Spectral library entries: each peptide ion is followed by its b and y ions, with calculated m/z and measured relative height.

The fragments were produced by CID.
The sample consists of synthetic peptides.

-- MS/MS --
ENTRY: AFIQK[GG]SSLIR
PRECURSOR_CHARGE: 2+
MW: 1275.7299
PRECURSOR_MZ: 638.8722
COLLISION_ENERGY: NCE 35
'219.113' '11' b2
'288.203' '15' y2
'332.197' '9' b3
'401.287' '11' y3
'409.248' '2' y6 2+
'460.255' '4' b4
'473.277' '19' y7 2+
'488.319' '23' y4
'529.819' '100' y8 2+
'575.351' '64' y5
'603.354' '11' y9 2+
'702.393' '25' b5
'789.425' '10' b6
'817.489' '48' y6
'876.457' '6' b7
'945.548' '35' y7
'989.541' '12' b8
'1058.632' '10' y8
'1102.625' '26' b9

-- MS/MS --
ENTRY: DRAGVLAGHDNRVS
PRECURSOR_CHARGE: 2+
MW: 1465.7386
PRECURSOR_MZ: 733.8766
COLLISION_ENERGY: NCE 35
'272.135' '1' b2
'342.195' '1' b7 2+
'370.706' '3' b8 2+
'475.262' '51' y4
'499.262' '1' b5
'553.771' '2' b11 2+
'590.289' '3' y5
'598.313' '1' y12 2+
'612.346' '2' b6
'631.821' '15' b12 2+
'676.363' '100' y13 2+
'681.355' '14' b13 2+
'683.383' '2' b7
'740.405' '1' b8
'784.370' '3' y7
'855.407' '4' y8
'877.464' '13' b9
'968.491' '3' y9
'992.491' '61' b10
'1124.581' '2' y11
'1195.618' '3' y12

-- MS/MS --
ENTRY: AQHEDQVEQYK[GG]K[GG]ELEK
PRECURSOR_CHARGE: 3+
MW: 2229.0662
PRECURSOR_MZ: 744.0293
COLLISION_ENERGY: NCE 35
'233.606' '3' b4 2+
'276.155' '5' y2
'337.162' '11' b3
'355.149' '5' b6 2+
'389.239' '16' y3
'466.204' '13' b4
'469.204' '5' b8 2+
'501.783' '13' y6 2+
'518.282' '18' y4
'533.233' '5' b9 2+
'581.231' '16' b5
'583.314' '34' y7 2+
'614.765' '11' b10 2+
'647.344' '11' y8 2+
'709.290' '21' b6
'711.865' '26' y9 2+
'735.834' '34' b11 2+
'760.420' '47' y5
'761.399' '13' y10 2+
'808.358' '34' b7
'825.428' '11' y11 2+
'856.903' '24' b12 2+
'882.942' '21' y12 2+
'921.424' '21' b13 2+
'937.401' '24' b8
'947.463' '45' y13 2+
'977.966' '21' b14 2+
'1002.558' '29' y6
'1015.993' '100' y14 2+
'1042.488' '66' b15 2+
'1065.460' '21' b9
'1080.022' '5' y15 2+
'1165.621' '16' y7
'1228.523' '13' b10
'1293.680' '5' y8
'1422.722' '5' y9

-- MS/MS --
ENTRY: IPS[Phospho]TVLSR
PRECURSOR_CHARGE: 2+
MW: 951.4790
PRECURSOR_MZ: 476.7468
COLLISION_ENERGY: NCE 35
'175.119' '2' y1
'211.144' '7' b2
'262.151' '4' y2
'371.678' '16' y6 2+
'375.235' '7' y3
'378.142' '2' b3
'420.205' '100' y7 2+
'575.351' '4' y5
'578.259' '2' b5
'691.343' '1' b6
'742.349' '8' y6
'839.402' '4' y7

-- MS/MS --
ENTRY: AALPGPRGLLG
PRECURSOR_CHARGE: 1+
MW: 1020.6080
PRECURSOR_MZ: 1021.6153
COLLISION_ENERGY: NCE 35
'410.240' '1' b5
'515.330' '3' y5
'612.383' '21' y6
'663.394' '62' b7
'669.404' '6' y7
'720.415' '15' b8
'766.457' '100' y8
'833.499' '21' b9
'879.541' '22' y9
'946.583' '68' b10
'950.578' '6' y10

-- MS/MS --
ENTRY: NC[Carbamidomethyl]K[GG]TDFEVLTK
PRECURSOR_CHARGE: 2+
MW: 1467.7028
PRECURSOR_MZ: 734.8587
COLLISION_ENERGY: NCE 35
'248.160' '7' y2
'275.081' '8' b2
'361.245' '16' y3
'426.229' '11' y7 2+
'460.313' '19' y4
'505.206' '5' b7 2+
'517.219' '21' b3
'554.740' '3' b8 2+
'589.356' '11' y5
'597.822' '14' y9 2+
'611.282' '1' b9 2+
'618.266' '9' b4
'661.806' '5' b10 2+
'677.837' '100' y10 2+
'851.451' '19' y7
'880.362' '3' b6
'952.499' '51' y8
'1009.404' '5' b7
'1108.473' '10' b8
'1194.636' '19' y9
'1221.557' '7' b9
'1322.604' '7' b10

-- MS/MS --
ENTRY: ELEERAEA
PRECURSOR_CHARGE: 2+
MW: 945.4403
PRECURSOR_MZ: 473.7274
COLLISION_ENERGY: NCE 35
'219.098' '16' y2
'243.134' '13' b2
'290.135' '11' y3
'329.164' '3' b5 2+
'352.664' '21' y6 2+
'364.682' '2' b6 2+
'372.177' '5' b3
'409.206' '2' y7 2+
'429.204' '69' b7 2+
'446.236' '100' y4
'575.278' '47' y5
'657.320' '3' b5
'704.321' '42' y6
'728.357' '6' b6
'857.400' '3' b7

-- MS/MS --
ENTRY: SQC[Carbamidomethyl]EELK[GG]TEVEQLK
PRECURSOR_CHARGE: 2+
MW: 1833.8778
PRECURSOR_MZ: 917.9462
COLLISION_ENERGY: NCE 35
'260.197' '2' y2
'376.129' '6' b3
'388.255' '83' y3
'423.732' '1' y7 2+
'505.171' '6' b4
'517.298' '22' y4
'545.745' '3' b8 2+
'601.343' '30' y9 2+
'616.366' '28' y5
'634.214' '11' b5
'659.801' '24' b10 2+
'665.864' '1' y10 2+
'724.322' '1' b11 2+
'730.386' '7' y11 2+
'745.409' '25' y6
'747.298' '17' b6
'788.351' '4' b12 2+
'810.401' '54' y12 2+
'844.893' '8' b13 2+
'846.457' '100' y7
'874.430' '7' y13 2+
'989.436' '31' b7
'1088.595' '58' y8
'1090.483' '8' b8
'1201.679' '37' y9
'1219.526' '7' b9
'1318.594' '18' b10
'1330.721' '22' y10
'1447.637' '12' b11
'1459.764' '12' y11
'1575.696' '6' b12
'1619.795' '9' y12
'1688.780' '6' b13

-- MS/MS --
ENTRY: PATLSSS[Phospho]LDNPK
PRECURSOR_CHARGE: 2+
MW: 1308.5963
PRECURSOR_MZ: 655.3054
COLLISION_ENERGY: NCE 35
'244.166' '6' y2
'270.145' '8' b3
'358.208' '14' y3
'377.163' '3' y6 2+
'383.229' '9' b4
'464.195' '1' y8 2+
'470.261' '4' b5
'473.235' '5' y4
'557.293' '56' b6
'571.260' '2' y10 2+
'586.320' '3' y5
'606.779' '100' y11 2+
'724.291' '1' b7
'753.318' '6' y6
'837.375' '3' b8
'840.350' '7' y7
'927.382' '7' y8
'952.402' '8' b9
'1040.466' '3' y9
'1066.445' '4' b10
'1141.514' '4' y10
'1163.498' '1' b11

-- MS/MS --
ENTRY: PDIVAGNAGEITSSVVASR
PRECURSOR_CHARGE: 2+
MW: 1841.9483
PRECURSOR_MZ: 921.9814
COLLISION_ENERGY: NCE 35
'262.151' '1' y2
'326.171' '12' b3
'333.188' '14' y3
'425.239' '11' b4
'432.257' '16' y4
'496.277' '14' b5
'531.325' '8' y5
'553.298' '4' b6
'618.357' '13' y6
'667.341' '8' b7
'705.389' '29' y7
'709.865' '2' y15 2+
'738.378' '18' b8
'759.400' '4' y16 2+
'795.400' '1' b9
'806.437' '56' y8
'815.942' '6' y17 2+
'1037.526' '19' b11
'1048.563' '16' y10
'1105.585' '100' y11
'1138.574' '8' b12
'1176.622' '47' y12
'1225.606' '4' b13
'1290.665' '20' y13
'1312.638' '2' b14
'1347.686' '65' y14
'1411.706' '4' b15
'1418.723' '59' y15
'1510.775' '11' b16
'1517.792' '12' y16
'1581.812' '4' b17
'1668.844' '3' b18